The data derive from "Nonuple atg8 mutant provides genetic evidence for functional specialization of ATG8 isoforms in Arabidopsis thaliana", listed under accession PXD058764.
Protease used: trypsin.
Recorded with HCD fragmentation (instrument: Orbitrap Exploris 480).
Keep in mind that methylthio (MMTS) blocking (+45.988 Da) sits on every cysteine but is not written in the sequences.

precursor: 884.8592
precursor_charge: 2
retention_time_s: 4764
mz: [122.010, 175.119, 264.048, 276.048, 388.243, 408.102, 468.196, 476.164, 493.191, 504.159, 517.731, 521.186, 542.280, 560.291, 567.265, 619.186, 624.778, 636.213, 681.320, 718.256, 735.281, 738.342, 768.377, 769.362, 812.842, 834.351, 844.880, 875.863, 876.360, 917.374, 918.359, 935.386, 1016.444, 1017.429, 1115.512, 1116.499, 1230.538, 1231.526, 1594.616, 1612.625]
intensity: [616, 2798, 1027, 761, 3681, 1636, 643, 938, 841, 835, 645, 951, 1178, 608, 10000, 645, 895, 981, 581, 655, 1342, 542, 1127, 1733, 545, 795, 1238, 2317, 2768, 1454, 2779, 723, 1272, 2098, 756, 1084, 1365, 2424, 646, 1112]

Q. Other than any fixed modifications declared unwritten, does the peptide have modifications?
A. No, none.

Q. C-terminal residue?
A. That is arginine (R).

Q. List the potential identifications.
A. GSCNIDVVCPEGDGRR
How sure: 90%

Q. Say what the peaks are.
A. y10^2+ (567.265), y3 (388.243), y1 (175.119), y8-NH3 (918.359), prec-NH3^2+ (876.360), y11-NH3 (1231.526), prec-H2O^2+ (875.863), y9-NH3 (1017.429), y7-NH3 (769.362), b4 (408.102), y8-H2O (917.374), y11-H2O (1230.538), b7 (735.281), y9-H2O (1016.444), y5-H2O (542.280), y7-H2O (768.377), y10-NH3 (1116.499), int. CN (264.048), b6 (636.213), b5 (521.186), y11^2+ (624.778), a5 (493.191), b5-NH3 (504.159), b8 (834.351), b3-H2O (276.048), y10-H2O (1115.512), y8 (935.386), b7-NH3 (718.256), b15 (1594.616), b6-NH3 (619.186), y9^2+ (517.731), y8^2+ (468.196), y5 (560.291), y12^2+ (681.320), y14^2+ (812.842), y13^2+ (738.342)